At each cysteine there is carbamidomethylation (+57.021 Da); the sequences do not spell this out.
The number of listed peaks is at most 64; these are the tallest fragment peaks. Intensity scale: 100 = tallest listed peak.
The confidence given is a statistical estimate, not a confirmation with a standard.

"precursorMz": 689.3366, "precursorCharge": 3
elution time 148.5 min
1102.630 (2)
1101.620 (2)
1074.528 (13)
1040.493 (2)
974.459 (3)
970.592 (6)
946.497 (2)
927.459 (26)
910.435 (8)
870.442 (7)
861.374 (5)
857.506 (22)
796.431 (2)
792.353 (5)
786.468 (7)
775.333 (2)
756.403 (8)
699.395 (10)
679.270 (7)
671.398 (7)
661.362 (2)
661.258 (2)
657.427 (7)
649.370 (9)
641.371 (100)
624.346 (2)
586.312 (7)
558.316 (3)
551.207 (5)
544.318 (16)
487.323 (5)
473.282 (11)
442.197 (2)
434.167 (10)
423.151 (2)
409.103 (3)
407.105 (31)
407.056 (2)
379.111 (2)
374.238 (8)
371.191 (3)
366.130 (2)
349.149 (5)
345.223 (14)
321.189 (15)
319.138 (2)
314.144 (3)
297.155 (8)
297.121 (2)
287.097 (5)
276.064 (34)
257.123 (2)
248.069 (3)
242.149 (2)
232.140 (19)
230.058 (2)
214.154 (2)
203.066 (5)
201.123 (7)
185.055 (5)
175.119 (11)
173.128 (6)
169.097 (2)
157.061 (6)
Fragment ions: 169.097 is internal-PA, 173.128 is internal-LS-CO, 175.119 is y1, 185.055 is b2-H2O, 201.123 is internal-LS, 203.066 is b2, 214.154 is internal-QL-CO, 232.140 is y2, 242.149 is internal-QL, 257.123 is internal-QQ, 287.097 is internal-GND, 297.155 is internal-PAQ, 314.144 is internal-GQQ, 319.138 is internal-FGN, 321.189 is y6++, 345.223 is y3, 349.149 is internal-YGQ, 366.130 is b3, 423.151 is b4, 434.167 is internal-FGND, 473.282 is y4, 544.318 is y5, 551.207 is b5, 624.346 is y6-NH3, 641.371 is y6, 661.258 is b6-H2O, 679.270 is b6, 756.403 is y7, 775.333 is b7-NH3, 792.353 is b7, 861.374 is b8-H2O, 870.442 is y8, 910.435 is y9-NH3, 927.459 is y9, 974.459 is b9-H2O, 1074.528 is y10
Top candidate: SDYGQQLSLFGNDPAQIGR
Reliability: confident
Could also be: none
Modified residues: none | Formula: C89H136N26O31 | Calculated mass: 2064.9865 Da | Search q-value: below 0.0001 | Source protein: Probable glyceraldehyde-3-phosphate dehydrogenase (PA2323, Q9I1F5) | Location: 440-458 | Taxon: Pseudomonas aeruginosa | Order taken from the database: S1-D2, S8-L9
Probable co-eluting peptide: CDMIAEGIIGAVK/2 at m/z 688.85, with 276.064 is b2, 374.238 is y4, 407.105 is b3, 487.323 is y5, 657.427 is y7, 786.468 is y8, 857.506 is y9, 970.592 is y10

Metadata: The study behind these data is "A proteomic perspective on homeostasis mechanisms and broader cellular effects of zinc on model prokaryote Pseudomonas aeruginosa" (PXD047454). The sample comes from Pseudomonas aeruginosa PAO1. Experimental condition: material: cells; medium: M9 minimal medium; time: 16 h (mid-log phase). Protein digestion was performed with trypsin. Acquisition instrument: Q Exactive.